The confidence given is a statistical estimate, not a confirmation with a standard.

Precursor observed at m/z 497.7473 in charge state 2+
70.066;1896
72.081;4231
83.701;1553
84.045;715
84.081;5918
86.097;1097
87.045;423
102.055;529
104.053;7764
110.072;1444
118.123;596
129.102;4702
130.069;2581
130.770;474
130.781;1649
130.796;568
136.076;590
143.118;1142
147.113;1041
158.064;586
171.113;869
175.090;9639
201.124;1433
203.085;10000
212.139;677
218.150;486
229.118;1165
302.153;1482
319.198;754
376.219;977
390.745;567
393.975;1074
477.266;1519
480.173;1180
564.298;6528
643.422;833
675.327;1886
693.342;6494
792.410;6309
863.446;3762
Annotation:
72.081 → imm V
84.045 → imm E-H2O
84.081 → imm K-NH3
102.055 → imm E
104.053 → imm M
129.102 → y(1)-H2O
143.118 → internal AV-CO
147.113 → y(1)
171.113 → internal AV
175.090 → a(2)
201.124 → y(2)-NH3
203.085 → b(2)
218.150 → y(2)
229.118 → internal VE
302.153 → b(3)
319.198 → y(3)
376.219 → y(4)
477.266 → y(5)
564.298 → y(6)
675.327 → y(7)-H2O
693.342 → y(7)
792.410 → y(8)
863.446 → y(9)
Proposed sequence: MAVESTGTAK
How sure: 0.99
Formula: C40H71N11O16S; Error: -0.0 ppm; Bond coverage: 9 of 9; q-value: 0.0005; Protein: Major vault protein (MVP, Q14764)

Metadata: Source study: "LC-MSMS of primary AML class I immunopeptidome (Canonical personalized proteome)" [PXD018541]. The origin of the sample is Homo sapiens. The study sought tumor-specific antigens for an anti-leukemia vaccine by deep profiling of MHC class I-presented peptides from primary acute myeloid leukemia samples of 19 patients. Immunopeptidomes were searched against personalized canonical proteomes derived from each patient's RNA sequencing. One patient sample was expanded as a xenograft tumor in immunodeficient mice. Conditions of this sample: material: leukemic blasts; clinical group: acute myeloid leukemia; extract: MHC class I peptides. No protease step here; the peptides were measured undigested. Spectra were acquired on Q Exactive HF.